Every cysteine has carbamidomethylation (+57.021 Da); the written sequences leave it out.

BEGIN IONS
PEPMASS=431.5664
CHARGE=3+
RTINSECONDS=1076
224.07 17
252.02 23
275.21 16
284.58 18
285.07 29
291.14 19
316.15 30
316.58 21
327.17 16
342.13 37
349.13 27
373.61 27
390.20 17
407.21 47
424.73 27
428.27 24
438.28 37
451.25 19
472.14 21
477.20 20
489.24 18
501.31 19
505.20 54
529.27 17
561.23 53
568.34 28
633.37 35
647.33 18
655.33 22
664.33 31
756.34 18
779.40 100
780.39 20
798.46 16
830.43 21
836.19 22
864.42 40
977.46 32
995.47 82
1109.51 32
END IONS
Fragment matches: 275.21 y2 +KK, 438.28 y3 +Y, 779.40 y6 +PED, 390.20 y6++, 995.47 y8 +DT, 664.33 y5-H2O, 977.46 y8-H2O, 489.24 y8-H2O++, 316.15 internal-VDT, 342.13 internal-PED, 505.20 internal-PEDY
Candidate: VVVDTPEDYKK
Certainty: 90%
Mods: none
Chemical formula: C58H93N13O20
Matched intensity: 39%
Cleavages seen: 4 of 10
Species: Flavobacterium johnsoniae
Neutral mass: 1291.677 Da

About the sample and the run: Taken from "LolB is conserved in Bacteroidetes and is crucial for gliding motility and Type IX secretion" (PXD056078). The sample under study is from Flavobacterium johnsoniae. Protein cleavage by trypsin. The peptides were measured on timsTOF Pro.